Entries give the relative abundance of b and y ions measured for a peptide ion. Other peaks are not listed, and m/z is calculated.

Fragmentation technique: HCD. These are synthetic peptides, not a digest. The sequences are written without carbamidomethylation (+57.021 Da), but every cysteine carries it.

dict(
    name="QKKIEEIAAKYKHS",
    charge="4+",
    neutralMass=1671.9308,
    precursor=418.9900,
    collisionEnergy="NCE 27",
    data=[(106.050,67,"y1"),(243.109,93,"y2"),(267.637,67,"y4^2+"),(331.685,20,"y5^2+"),(367.203,27,"y6^2+"),(371.204,27,"y3"),(402.722,100,"y7^2+"),(430.235,7,"y11^3+"),(459.264,60,"y8^2+"),(472.933,27,"y12^3+"),(477.617,13,"b12^3+"),(506.295,7,"b9^2+"),(515.631,33,"y13^3+"),(523.303,53,"b13^3+"),(523.785,60,"y9^2+"),(534.267,93,"y4"),(588.306,33,"y10^2+"),(644.848,13,"y11^2+"),(662.362,20,"y5"),(733.399,20,"y6"),(804.436,20,"y7")]
)

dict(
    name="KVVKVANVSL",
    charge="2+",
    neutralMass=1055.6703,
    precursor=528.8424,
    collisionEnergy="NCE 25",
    data=[(132.102,14,"y1"),(219.134,91,"y2"),(228.171,17,"b2"),(318.202,9,"y3"),(327.239,35,"b3"),(370.245,6,"b7^2+"),(419.779,59,"b8^2+"),(432.245,6,"y4"),(463.295,100,"b9^2+"),(503.282,9,"y5"),(554.402,17,"b5"),(602.351,4,"y6"),(625.440,12,"b6"),(730.446,13,"y7"),(739.482,16,"b7"),(829.514,46,"y8"),(838.551,65,"b8"),(925.583,11,"b9"),(928.583,39,"y9")]
)

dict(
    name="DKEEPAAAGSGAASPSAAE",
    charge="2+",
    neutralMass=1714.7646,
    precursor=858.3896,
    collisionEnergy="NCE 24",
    data=[(148.060,6,"y1"),(219.098,11,"y2"),(244.129,3,"b2"),(290.135,7,"y3"),(373.172,3,"b3"),(377.167,1,"y4"),(474.219,100,"y5"),(502.214,26,"b4"),(561.251,32,"y6"),(578.267,2,"b13^2+"),(599.267,2,"b5"),(621.784,9,"b14^2+"),(632.289,8,"y7"),(670.304,16,"b6"),(703.326,3,"y8"),(713.826,11,"b16^2+"),(741.341,28,"b7"),(749.344,40,"b17^2+"),(760.347,8,"y9"),(784.863,53,"b18^2+"),(812.378,29,"b8"),(847.379,5,"y10"),(869.400,5,"b9"),(904.401,20,"y11"),(956.432,8,"b10"),(975.438,14,"y12"),(1013.453,3,"b11"),(1046.475,5,"y13"),(1084.491,12,"b12"),(1155.528,24,"b13"),(1214.565,16,"y15"),(1242.560,55,"b14"),(1426.645,4,"b16"),(1497.682,4,"b17")]
)

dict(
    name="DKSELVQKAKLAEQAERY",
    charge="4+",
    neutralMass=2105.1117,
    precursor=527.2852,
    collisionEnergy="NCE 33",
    data=[(182.081,22,"y1"),(244.129,23,"b2"),(269.635,4,"y4^2+"),(287.148,1,"b5^2+"),(331.161,9,"b3"),(333.664,4,"y5^2+"),(336.682,3,"b6^2+"),(338.182,20,"y2"),(400.711,1,"b7^2+"),(414.247,1,"b11^3+"),(436.242,4,"y11^3+"),(437.926,3,"b12^3+"),(460.204,22,"b4"),(467.225,39,"y3"),(478.928,3,"y12^3+"),(480.940,7,"b13^3+"),(500.277,6,"b9^2+"),(511.951,9,"y13^3+"),(523.626,3,"b14^3+"),(538.262,100,"y4"),(547.305,3,"b15^3+"),(549.646,19,"y14^3+"),(554.293,13,"y9^2+"),(564.325,6,"b10^2+"),(573.288,54,"b5"),(589.812,29,"y10^2+"),(590.320,22,"b16^3+"),(592.660,7,"y15^3+"),(620.867,4,"b11^2+"),(621.671,70,"y16^3+"),(653.859,57,"y11^2+"),(656.385,6,"b12^2+"),(664.369,4,"y17^3+"),(666.321,48,"y5"),(672.356,19,"b6"),(717.889,28,"y12^2+"),(720.906,4,"b13^2+"),(767.423,16,"y13^2+"),(795.363,20,"y6"),(800.415,4,"b7"),(823.965,10,"y14^2+"),(866.400,22,"y7"),(888.486,1,"y15^2+"),(979.484,12,"y8"),(1107.579,3,"y9"),(1178.616,3,"y10")]
)

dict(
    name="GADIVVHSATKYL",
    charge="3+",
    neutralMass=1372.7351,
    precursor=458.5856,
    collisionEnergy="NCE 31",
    data=[(129.066,100,"b2"),(132.102,30,"y1"),(244.093,57,"b3"),(295.165,73,"y2"),(298.176,2,"y5^2+"),(357.177,4,"b4"),(410.222,86,"y7^2+"),(423.260,13,"y3"),(456.245,2,"b5"),(459.756,45,"y8^2+"),(509.290,66,"y9^2+"),(524.308,11,"y4"),(540.296,4,"b11^2+"),(565.832,28,"y10^2+"),(595.345,12,"y5"),(623.346,64,"y11^2+"),(658.864,6,"y12^2+"),(682.377,39,"y6"),(819.436,47,"y7"),(918.504,18,"y8"),(1017.573,7,"y9")]
)

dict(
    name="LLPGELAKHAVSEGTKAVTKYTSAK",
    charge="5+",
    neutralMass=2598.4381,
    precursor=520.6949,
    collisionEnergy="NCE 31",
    data=[(147.113,26,"y1"),(218.150,7,"y2"),(227.175,100,"b2"),(285.150,8,"y5^2+"),(305.182,13,"y3"),(366.217,6,"y10^3+"),(399.721,8,"y7^2+"),(406.230,30,"y4"),(418.907,20,"y12^3+"),(449.256,12,"y8^2+"),(484.774,31,"y9^2+"),(490.931,10,"y14^3+"),(501.944,9,"b15^3+"),(523.954,9,"y15^3+"),(547.633,11,"y16^3+"),(548.822,7,"y10^2+"),(569.293,40,"y5"),(593.320,85,"y17^3+"),(599.346,13,"y11^2+"),(627.856,27,"y12^2+"),(636.018,8,"y18^3+"),(659.697,22,"y19^3+"),(692.378,15,"y13^2+"),(697.388,35,"y6"),(735.894,91,"y14^2+"),(740.406,36,"y21^3+"),(759.413,98,"y22^3+"),(785.428,42,"y15^2+"),(798.436,39,"y7"),(820.946,50,"y16^2+"),(889.476,14,"y17^2+"),(897.504,17,"y8"),(968.541,17,"y9"),(1096.636,5,"y10")]
)

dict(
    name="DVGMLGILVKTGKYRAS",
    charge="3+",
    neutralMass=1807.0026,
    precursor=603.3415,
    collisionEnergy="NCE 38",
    data=[(106.050,10,"y1"),(215.103,63,"b2"),(272.124,100,"b3"),(333.188,6,"y3"),(391.711,3,"y7^2+"),(403.165,8,"b4"),(455.759,22,"y8^2+"),(496.251,12,"y4"),(505.293,20,"y9^2+"),(561.835,34,"y10^2+"),(618.377,11,"y11^2+"),(624.346,9,"y5"),(646.888,62,"y12^2+"),(681.368,45,"y6"),(703.430,51,"y13^2+"),(768.950,11,"y14^2+"),(782.416,86,"y7"),(797.461,75,"y15^2+"),(910.510,90,"y8"),(1009.579,57,"y9"),(1122.663,45,"y10"),(1235.747,3,"y11"),(1292.769,13,"y12")]
)